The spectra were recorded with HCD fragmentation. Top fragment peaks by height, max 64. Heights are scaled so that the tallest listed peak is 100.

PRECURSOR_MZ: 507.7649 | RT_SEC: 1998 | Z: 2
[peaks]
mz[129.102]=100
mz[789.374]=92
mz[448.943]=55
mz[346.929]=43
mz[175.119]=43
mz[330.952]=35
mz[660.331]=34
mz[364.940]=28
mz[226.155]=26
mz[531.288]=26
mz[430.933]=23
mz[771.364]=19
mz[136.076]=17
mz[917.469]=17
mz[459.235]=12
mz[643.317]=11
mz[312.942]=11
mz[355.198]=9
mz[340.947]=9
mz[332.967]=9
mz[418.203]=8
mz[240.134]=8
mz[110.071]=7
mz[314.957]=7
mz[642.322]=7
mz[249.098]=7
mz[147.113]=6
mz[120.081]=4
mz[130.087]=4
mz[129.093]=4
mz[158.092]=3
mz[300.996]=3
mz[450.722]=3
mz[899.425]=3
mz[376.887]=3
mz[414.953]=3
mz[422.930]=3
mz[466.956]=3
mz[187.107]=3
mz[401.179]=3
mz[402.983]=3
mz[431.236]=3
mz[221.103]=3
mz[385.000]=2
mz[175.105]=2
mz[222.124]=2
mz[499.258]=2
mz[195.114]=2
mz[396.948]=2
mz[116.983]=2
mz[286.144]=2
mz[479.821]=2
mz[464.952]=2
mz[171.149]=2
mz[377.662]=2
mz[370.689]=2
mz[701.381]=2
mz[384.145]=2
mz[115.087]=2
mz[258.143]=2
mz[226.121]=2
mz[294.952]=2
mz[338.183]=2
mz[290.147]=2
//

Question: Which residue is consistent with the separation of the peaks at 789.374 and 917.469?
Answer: Gap of 128.095 observed, consistent with residue mass 128.095 for lysine (K).

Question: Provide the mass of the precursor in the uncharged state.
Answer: Using (m/z − 1.00728) × 2, the mass is 1013.515 Da.

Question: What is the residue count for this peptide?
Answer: It contains 8 residues.

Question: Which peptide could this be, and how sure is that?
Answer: PKEELQDR [99%]

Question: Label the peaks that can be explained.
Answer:
- y1-17, 158.092
- y1, 175.119
- b2, 226.155
- internal KE-18, 240.134
- internal KE, 258.143
- y2, 290.147
- b3, 355.198
- y3-17, 401.179
- y3, 418.203
- y7-17^2, 450.722
- y7^2, 459.235
- y4, 531.288
- y5-18, 642.322
- y5, 660.331
- y6-18, 771.364
- y6, 789.374
- y7, 917.469

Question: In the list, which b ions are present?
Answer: b2 and b3.